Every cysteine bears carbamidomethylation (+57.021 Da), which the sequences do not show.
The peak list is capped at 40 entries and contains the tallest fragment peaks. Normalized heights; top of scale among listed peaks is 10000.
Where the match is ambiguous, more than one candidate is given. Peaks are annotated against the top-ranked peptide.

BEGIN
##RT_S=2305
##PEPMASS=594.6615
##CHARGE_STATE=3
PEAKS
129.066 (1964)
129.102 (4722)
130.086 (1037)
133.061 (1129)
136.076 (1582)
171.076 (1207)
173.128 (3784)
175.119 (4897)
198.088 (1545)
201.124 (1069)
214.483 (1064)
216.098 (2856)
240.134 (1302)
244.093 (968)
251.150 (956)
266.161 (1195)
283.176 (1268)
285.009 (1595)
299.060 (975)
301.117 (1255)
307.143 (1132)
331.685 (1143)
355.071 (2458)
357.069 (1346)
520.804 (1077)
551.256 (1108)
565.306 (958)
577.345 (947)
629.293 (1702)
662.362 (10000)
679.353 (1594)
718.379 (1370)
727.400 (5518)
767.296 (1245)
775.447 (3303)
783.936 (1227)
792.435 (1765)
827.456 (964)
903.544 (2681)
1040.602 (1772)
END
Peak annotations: {"175.12": "y1", "565.31": "y4", "662.36": "y5", "331.69": "y5 2+", "775.45": "y6", "903.54": "y7", "1040.60": "y8", "520.80": "y8 2+", "577.35": "y9 2+", "727.40": "y12 2+", "783.94": "y13 2+", "827.46": "y14 2+", "129.07": "b2", "216.10": "b3", "629.29": "b7", "198.09": "b3-H2O", "173.13": "SL-CO internal", "201.12": "SL internal", "244.09": "QD internal", "251.15": "LH internal", "266.16": "HK internal", "301.12": "GQD internal"}
First choice: AGSLGQDLHKIPFKDR [0.99]
Molecular formula: C79H128N24O23
Calculated monoisotopic mass: 1780.9584 Da
Intensity explained: 65%
Bonds covered: 10 of 15
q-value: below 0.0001
Species: Dreissena polymorpha
Measured neutral mass: 1780.963 Da

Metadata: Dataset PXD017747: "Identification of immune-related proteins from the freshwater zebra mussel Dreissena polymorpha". The sample under study is from Dreissena polymorpha. The digestion used trypsin. The measurements were made on Q Exactive HF.